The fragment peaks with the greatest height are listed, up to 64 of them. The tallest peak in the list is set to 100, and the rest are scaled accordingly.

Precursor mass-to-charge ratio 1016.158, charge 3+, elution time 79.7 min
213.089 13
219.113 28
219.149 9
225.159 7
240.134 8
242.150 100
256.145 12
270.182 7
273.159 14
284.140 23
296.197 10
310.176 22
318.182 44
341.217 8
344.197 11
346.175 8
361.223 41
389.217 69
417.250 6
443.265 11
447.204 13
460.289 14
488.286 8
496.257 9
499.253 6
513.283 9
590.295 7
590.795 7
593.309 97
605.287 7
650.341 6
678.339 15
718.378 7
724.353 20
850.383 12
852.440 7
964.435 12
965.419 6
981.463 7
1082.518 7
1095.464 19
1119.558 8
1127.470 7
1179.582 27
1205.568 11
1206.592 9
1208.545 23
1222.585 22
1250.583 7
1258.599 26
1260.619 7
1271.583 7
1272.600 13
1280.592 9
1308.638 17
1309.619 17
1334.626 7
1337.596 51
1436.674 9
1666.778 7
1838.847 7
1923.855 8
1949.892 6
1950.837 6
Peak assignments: nothing assigned
First choice: unassigned

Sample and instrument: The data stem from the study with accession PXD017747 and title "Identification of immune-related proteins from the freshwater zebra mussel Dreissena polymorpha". The sample was sourced from Dreissena polymorpha. Digest: trypsin. Note that the instrument was Q Exactive HF.